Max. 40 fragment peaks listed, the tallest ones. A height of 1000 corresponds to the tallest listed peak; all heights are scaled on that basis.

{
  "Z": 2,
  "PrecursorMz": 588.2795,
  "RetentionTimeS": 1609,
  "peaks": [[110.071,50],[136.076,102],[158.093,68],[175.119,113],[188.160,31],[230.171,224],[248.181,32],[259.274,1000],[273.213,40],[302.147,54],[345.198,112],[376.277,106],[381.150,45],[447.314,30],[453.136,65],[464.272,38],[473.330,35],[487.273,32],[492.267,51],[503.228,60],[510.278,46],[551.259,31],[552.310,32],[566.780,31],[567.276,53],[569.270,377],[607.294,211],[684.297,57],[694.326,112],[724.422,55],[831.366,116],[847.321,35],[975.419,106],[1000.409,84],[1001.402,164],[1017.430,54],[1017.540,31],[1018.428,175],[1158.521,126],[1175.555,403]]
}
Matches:
  [TMT6plex]-DFN[Deamidated]SYGSR | confident
Formula: C48[13C]4H75N12[15N]O18 | Calculated mass: 1174.5458 Da | Precursor mass error: -1.1 ppm | Matched intensity: 45% | Cleavages seen: 5 of 7 | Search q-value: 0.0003 | Organism: Bacillus subtilis | Precursor neutral mass: 1174.544 Da
Ions assigned: 1175.56 -> p, 569.27 -> y5, 230.17 -> cleaved tag, 607.29 -> b3, 831.37 -> y7, 175.12 -> y1, 345.20 -> b1, 694.33 -> b4, 136.08 -> immonium Y, 158.09 -> y1-NH3, 684.30 -> y6, 302.15 -> y3-NH3, 492.27 -> b2, 464.27 -> a2, 551.26 -> y5-H2O

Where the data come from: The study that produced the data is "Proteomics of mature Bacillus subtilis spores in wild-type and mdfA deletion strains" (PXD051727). Species: Bacillus subtilis PY79. Conditions of this sample: strain: PY79; material: mature spores; extract: high pH reversed-phase peptide fraction; fraction: 1. The proteins underwent trypsin digestion. Recorded on Orbitrap Fusion.